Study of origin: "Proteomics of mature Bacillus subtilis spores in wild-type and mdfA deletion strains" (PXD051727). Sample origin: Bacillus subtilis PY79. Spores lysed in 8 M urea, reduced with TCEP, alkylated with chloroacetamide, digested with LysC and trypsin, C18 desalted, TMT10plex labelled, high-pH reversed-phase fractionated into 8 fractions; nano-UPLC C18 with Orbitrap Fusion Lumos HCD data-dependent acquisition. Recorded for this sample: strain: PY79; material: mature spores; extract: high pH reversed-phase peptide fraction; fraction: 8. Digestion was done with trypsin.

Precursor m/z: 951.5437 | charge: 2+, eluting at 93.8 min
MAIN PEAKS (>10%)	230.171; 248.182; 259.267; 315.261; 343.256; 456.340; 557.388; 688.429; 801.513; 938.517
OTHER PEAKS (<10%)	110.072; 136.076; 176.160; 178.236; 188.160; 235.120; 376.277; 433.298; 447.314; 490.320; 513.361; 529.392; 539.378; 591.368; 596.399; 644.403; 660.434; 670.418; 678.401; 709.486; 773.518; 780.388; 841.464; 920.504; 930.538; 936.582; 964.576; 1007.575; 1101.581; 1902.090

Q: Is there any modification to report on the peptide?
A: Yes, namely a TMT 6/10/11-plex tag on the N-terminus and a TMT 6/10/11-plex tag on K13.

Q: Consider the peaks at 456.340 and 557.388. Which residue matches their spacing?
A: Difference 101.048, in line with threonine (T) (residue mass 101.048).

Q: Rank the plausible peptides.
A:
  [TMT6plex]-LLTMLYPYSTGGK[TMT6plex] (confidence 0.99)

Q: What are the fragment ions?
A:
136.08  imm(Y)
230.17  tag ion
315.26  a1
343.26  b1
376.28  y1
433.30  y2
456.34  b2
490.32  y3
529.39  a3
539.38  b3-H2O
557.39  b3
591.37  y4
660.43  a4
670.42  b4-H2O
678.40  y5
688.43  b4
773.52  a5
801.51  b5
841.46  y6
920.50  y7-H2O
936.58  a6
938.52  y7
964.58  b6
1101.58  y8
1902.09  precursor

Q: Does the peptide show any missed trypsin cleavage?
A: None were missed.

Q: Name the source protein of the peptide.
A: D-alanyl-D-alanine carboxypeptidase DacB (dacB, P35150), residues 208 to 220.